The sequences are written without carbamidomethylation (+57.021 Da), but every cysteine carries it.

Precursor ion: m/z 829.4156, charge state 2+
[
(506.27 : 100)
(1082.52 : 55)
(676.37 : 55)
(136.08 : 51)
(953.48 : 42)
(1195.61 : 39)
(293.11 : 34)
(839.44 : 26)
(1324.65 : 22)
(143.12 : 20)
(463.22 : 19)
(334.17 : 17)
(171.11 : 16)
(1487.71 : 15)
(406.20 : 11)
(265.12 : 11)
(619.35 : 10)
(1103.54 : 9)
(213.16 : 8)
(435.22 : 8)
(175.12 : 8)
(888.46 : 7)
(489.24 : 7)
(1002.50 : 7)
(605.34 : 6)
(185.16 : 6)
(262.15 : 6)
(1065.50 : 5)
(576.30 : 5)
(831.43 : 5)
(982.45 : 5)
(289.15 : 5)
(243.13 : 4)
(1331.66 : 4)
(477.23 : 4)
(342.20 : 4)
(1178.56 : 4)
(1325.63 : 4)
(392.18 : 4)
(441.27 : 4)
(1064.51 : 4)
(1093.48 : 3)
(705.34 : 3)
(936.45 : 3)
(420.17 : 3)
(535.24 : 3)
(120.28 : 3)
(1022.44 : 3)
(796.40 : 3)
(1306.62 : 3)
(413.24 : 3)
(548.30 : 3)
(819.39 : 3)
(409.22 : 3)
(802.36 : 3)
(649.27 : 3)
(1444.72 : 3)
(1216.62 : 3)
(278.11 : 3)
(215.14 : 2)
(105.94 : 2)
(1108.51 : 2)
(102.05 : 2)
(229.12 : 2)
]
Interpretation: AVYELENYGLPFSR - 0.99
Mods: none; Theoretical neutral mass: 1656.8148 Da; Share of listed intensity explained: 85%; Bonds covered: 12 of 13; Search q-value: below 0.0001; Source protein: Succinate dehydrogenase [ubiquinone] flavoprotein subunit, mitochondrial (AXG93_4142s1350, A0A176WLL3); Residues: 148-161; Organism: Marchantia polymorpha; Measured neutral mass: 1656.817 Da
Peak labels: 506.27 [y(4)]; 1082.52 [y(9)]; 676.37 [y(6)]; 136.08 [imm. Y]; 953.48 [y(8)]; 1195.61 [y(10)]; 293.11 [int. YE]; 839.44 [y(7)]; 1324.65 [y(11)]; 143.12 [a(2)]; 463.22 [b(4)]; 334.17 [b(3)]; 171.11 [b(2)]; 1487.71 [y(12)]; 406.20 [int. YEL]; 265.12 [int. YE-CO]; 619.35 [y(5)]; 435.22 [a(4)]; 175.12 [y(1)]; 489.24 [y(4)-NH3]; 262.15 [y(2)]; 1065.50 [y(9)-NH3]; 576.30 [b(5)]; 982.45 [b(8)]; 243.13 [int. EL]; 392.18 [int. VYE]; 1064.51 [y(9)-H2O]; 705.34 [b(6)]; 936.45 [y(8)-NH3]; 535.24 [int. YELE]; 1022.44 [b(9)-NH3]; 548.30 [a(5)]; 819.39 [b(7)]; 409.22 [y(3)]; 802.36 [b(7)-NH3]; 278.11 [int. NY]; 215.14 [int. EL-CO]; 102.05 [imm. E]
Probably co-isolated: VLLDLTNGPEPSFVR (2+, m/z 828.95): 213.16 [b(2)]; 441.27 [b(4)]; 605.34 [y(5)]; 831.43 [y(7)]; 888.46 [y(8)]; 1002.50 [y(9)]; 1103.54 [y(10)]; 1331.66 [y(12)]

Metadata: Organism(s): Marchantia polymorpha. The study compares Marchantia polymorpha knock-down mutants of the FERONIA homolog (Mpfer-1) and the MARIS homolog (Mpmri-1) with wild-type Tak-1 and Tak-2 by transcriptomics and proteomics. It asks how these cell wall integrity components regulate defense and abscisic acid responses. The sample: run type: fraction series; material: thallus with rhizoids; pooled conditions: Tak-1, Tak-2, Mpfer-1, Mpmri-1; extract: strong cation exchange fractionation; fraction: SCX fraction 8. The protein sample was treated with trypsin for digestion. Acquisition: HCD on Q Exactive Plus.